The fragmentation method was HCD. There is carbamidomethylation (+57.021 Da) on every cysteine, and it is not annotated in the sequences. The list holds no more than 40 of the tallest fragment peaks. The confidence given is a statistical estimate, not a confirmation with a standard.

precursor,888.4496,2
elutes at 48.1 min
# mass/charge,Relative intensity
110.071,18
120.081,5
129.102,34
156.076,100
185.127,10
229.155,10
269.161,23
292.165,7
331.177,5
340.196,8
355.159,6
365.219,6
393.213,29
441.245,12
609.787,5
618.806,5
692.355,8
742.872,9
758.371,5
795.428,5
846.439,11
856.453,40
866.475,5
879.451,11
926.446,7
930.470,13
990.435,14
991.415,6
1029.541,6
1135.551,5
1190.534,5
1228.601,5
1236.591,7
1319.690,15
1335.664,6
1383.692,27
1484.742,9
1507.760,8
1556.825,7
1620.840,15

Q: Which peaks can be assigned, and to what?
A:
* 156.08 = y(1)
* 269.16 = y(2)
* 340.20 = y(3)
* 441.25 = y(4)
* 930.47 = y(9)
* 1029.54 = y(10)
* 1383.69 = y(13)
* 692.36 = y(13)^2+
* 1484.74 = y(14)
* 742.87 = y(14)^2+
* 292.17 = b(2)
* 393.21 = b(3)
* 846.44 = b(7)
* 1135.55 = b(10)
* 1236.59 = b(11)
* 618.81 = b(11)^2+
* 1335.66 = b(12)
* 1507.76 = b(14)
* 1620.84 = b(15)
* 866.48 = y(9)-CH4SO
* 1319.69 = y(13)-CH4SO
* 609.79 = b(11)-H2O^2+
* 1556.83 = b(15)-CH4SO
* 365.22 = a(3)
* 856.45 = prec-CH4SO^2+
* 879.45 = prec-H2O^2+
* 185.13 = internal AL
* 355.16 = internal PEQ
* 110.07 = imm. H

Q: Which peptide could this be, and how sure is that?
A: KYTPEQVAM(ox)ATVTALH
Certainty: 0.99
Other contenders: none

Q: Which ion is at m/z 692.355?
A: That peak, m/z 692.355, is y(13)^2+: the last 13 residues (PEQVAMATVTALH), charge 2+.

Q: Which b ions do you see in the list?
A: b2, b3, b7, b10, b11, b12, b14 and b15.

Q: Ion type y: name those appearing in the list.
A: y1, y2, y3, y4, y9, y10, y13 and y14.